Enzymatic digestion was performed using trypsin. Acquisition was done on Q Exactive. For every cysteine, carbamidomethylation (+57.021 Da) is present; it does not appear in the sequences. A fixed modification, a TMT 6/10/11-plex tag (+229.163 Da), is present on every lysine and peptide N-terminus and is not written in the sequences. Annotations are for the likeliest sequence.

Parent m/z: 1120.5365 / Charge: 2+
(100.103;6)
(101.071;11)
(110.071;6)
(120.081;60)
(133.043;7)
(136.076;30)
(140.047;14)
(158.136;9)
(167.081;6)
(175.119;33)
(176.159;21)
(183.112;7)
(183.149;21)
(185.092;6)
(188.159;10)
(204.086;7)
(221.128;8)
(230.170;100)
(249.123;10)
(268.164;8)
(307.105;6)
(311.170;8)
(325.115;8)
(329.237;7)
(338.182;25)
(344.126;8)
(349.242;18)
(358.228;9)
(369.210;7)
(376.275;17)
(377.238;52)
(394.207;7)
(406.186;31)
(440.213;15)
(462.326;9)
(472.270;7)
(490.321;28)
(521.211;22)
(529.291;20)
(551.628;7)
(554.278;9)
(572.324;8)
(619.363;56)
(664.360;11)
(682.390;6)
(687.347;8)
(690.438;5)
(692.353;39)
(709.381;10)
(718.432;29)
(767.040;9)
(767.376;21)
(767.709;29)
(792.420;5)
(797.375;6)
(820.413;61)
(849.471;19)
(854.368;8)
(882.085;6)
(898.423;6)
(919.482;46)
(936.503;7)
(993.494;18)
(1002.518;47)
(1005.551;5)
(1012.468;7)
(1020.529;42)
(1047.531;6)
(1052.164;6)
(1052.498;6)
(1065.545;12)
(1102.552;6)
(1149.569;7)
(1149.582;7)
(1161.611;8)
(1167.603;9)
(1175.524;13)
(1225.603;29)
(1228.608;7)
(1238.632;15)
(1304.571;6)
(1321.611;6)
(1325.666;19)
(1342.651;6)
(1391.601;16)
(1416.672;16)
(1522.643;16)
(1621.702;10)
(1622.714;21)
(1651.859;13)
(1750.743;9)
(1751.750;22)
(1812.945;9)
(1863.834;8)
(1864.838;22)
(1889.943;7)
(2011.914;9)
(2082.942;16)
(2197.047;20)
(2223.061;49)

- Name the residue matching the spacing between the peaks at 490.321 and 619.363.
  gap=129.042; residue=glutamate (E); residue mass=129.043

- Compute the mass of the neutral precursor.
  From (m/z − 1.00728) × 2 we get 2239.058 Da.

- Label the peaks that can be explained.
  175.12 y1, 338.18 y2, 797.38 y6, 898.42 y7, 1012.47 y8, 1175.52 y9, 1304.57 y10, 1391.60 y11, 1522.64 y12, 1621.70 y13, 1750.74 y14, 1863.83 y15, 377.24 b1, 490.32 b2, 619.36 b3, 718.43 b4, 849.47 b5, 936.50 b6, 1065.55 b7, 1228.61 b8, 1342.65 b9, 1047.53 b7-H2O, 349.24 a1, 462.33 a2, 690.44 a4, 101.07 Q immonium, 120.08 F immonium, 136.08 Y immonium, 230.17 cleaved tag

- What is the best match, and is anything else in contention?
  FIEVMSEYNTTQTEYR
Confidence in the match: 0.99
Could also be: none

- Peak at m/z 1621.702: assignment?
  m/z 1621.702 is identified as y13, representing the last 13 residues (VMSEYNTTQTEYR), charge 1+.

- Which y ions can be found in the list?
  y1, y2, y6, y7, y8, y9, y10, y11, y12, y13, y14 and y15.